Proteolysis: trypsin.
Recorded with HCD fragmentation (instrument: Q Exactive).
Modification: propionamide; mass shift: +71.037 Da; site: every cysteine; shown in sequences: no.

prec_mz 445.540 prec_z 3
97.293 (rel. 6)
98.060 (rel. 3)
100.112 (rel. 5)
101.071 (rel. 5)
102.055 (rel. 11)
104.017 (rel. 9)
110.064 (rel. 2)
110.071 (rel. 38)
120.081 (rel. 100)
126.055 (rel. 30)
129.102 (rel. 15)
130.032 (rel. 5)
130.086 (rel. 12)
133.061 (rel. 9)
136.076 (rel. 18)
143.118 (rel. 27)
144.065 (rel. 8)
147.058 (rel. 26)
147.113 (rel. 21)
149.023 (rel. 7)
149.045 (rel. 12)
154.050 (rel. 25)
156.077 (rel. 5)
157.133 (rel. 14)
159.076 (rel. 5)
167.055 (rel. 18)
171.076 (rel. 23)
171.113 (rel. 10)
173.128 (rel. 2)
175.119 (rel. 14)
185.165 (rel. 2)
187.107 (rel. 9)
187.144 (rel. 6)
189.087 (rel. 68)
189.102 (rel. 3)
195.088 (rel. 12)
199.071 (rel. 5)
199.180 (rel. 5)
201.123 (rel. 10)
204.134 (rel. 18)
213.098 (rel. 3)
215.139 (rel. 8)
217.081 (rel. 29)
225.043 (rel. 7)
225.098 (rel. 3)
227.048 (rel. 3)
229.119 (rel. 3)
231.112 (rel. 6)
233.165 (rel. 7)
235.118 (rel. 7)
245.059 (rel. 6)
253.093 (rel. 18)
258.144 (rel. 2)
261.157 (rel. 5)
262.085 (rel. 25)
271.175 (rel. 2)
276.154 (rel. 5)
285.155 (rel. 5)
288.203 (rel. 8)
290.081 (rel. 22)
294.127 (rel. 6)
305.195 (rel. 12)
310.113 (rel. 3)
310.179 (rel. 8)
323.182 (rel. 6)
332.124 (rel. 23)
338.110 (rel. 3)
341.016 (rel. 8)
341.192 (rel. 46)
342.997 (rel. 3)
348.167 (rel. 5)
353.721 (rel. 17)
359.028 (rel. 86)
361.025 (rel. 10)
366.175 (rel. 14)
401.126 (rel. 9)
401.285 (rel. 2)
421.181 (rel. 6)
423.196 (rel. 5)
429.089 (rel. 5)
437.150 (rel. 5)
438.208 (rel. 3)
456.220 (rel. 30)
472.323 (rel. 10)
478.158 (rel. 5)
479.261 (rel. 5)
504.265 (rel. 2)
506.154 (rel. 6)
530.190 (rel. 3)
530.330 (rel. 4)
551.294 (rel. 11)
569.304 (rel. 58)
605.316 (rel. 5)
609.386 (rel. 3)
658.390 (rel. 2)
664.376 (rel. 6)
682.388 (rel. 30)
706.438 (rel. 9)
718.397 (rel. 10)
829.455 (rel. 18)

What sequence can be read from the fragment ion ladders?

Precursor at m/z 445.540 and 3+, hence neutral mass 1333.598 Da.

The y-ion series, read from the C-terminus, with a start of 19.018 (water plus a proton):
y1 147.113: +128.095 = K
y2 204.134: +57.021 = G
y3 341.192: +137.058 = H
y4 456.220: +115.028 = D
y5 569.304: +113.084 = L/I
y6 682.388: +113.084 = L/I
y7 829.455: +147.067 = F
Last y ion to whole peptide (MH+): 505.15 = an unread stretch

Starting from a proton (1.007), the b series reads from the N-terminus:
b2 217.081: +216.074 = a gap (could be D + T, or E + S, in either order)
b4 506.154: +289.073 = a gap (could be C(+71.04) + D, in either order)

From these steps alone: (216.074 Da)(289.073 Da)FLLDHGK. I and L are not distinguished.

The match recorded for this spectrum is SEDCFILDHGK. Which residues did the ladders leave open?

- SE: calculated 216.075, observed 216.074
- DC[Propionamide]: calculated 289.073, observed 289.073
Its calculated mass is 1333.597 Da, and the precursor gives 1333.598.

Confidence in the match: 99%
Peak annotations:
ion	m/z
F immonium	120.081
a2	189.087
y5	569.304
y3	341.192
H immonium	110.071
y6	682.388
y4	456.220
b2	217.081
y1	147.113
y2	204.134
y7	829.455
y1-18	129.102
LDH internal	366.175
y1-17	130.086
y5-18	551.294
E immonium	102.055
y2-17	187.107
y3-18	323.182
y6-18	664.376
b4	506.154
y5^2	285.155
LDHG internal	423.196
b2-18	199.071
a4	478.158
ILDH internal	479.261
DCF internal	437.150
DHG internal	310.113
y4-18	438.208